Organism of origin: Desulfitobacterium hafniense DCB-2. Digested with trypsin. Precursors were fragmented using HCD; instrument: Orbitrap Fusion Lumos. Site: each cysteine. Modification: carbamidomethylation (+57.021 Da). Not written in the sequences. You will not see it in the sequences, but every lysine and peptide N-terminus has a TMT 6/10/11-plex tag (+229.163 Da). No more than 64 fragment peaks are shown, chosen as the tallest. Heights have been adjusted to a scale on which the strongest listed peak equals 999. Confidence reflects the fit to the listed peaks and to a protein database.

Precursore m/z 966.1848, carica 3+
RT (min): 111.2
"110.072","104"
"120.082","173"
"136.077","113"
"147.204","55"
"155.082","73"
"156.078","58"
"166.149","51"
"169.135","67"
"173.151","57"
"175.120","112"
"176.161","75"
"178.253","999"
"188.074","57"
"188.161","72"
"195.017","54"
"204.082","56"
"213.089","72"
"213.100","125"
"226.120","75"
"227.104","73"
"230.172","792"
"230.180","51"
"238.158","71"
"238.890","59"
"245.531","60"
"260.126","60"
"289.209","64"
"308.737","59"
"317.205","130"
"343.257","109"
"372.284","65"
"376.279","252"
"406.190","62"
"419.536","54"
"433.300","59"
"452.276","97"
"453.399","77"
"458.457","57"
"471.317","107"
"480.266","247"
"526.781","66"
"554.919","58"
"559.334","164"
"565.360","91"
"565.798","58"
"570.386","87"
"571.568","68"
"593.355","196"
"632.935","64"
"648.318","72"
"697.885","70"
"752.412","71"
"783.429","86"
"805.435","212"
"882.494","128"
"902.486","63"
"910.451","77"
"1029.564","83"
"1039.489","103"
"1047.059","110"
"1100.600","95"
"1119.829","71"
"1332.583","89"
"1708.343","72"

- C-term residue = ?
  Arginine, symbol R.

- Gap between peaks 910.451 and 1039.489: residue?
  A residue mass of 129.043, that of glutamate (E), matches the observed gap of 129.038.

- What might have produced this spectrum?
  SYLPDPVEQEKLEYVLECAR
P(correct): 99%

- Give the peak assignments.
  136.077 is imm(Y), 175.120 is y1, 230.172 is cleaved tag, 289.209 is a1, 317.205 is b1, 406.190 is y3, 452.276 is a2, 480.266 is b2, 565.360 is a3, 593.355 is b3, 648.318 is y5, 805.435 is b5, 902.486 is b6, 910.451 is y7, 1039.489 is y8
Probable co-eluting peptide: NPPSTGVFALESVTATSADTFTVK (3+, m/z 966.86): 376.279 is y1, 783.429 is b6, 882.494 is b7, 1029.564 is b8, 1100.600 is b9